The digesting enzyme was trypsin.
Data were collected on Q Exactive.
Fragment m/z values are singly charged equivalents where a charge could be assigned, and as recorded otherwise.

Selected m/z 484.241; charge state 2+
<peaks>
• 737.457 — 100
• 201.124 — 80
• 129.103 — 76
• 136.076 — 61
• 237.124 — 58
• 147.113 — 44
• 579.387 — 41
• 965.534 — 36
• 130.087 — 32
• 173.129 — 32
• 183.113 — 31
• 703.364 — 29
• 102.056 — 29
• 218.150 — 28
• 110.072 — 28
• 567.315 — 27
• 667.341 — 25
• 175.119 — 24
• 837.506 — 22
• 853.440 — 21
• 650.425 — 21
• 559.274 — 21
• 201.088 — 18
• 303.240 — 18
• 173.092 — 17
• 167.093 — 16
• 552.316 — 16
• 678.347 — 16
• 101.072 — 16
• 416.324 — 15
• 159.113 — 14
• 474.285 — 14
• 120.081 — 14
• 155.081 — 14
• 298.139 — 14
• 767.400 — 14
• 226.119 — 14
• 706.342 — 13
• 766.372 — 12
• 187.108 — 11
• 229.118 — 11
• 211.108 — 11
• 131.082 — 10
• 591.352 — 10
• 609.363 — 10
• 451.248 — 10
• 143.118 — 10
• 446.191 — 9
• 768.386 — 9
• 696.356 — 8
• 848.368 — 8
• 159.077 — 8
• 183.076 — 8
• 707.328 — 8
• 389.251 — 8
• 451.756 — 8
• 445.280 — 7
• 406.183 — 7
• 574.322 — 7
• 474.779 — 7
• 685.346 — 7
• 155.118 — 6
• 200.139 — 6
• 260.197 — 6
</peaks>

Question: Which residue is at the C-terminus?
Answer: Lysine (K).

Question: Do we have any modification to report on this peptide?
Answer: No modification to report.

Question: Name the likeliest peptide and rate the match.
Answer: EAAESYVAK
Assignment confidence: 0.99
Runners-up: none found

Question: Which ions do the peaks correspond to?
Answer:
- 147.113: y1
- 218.150: y2
- 567.315: y5
- 696.356: y6
- 767.400: y7
- 201.088: b2
- 129.103: y1-18
- 130.087: y1-17
- 200.139: y2-18
- 201.124: y2-17
- 678.347: y6-18
- 183.076: b2-18
- 102.056: a1
- 173.092: a2
- 136.076: imm(Y)

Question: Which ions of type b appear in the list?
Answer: b2.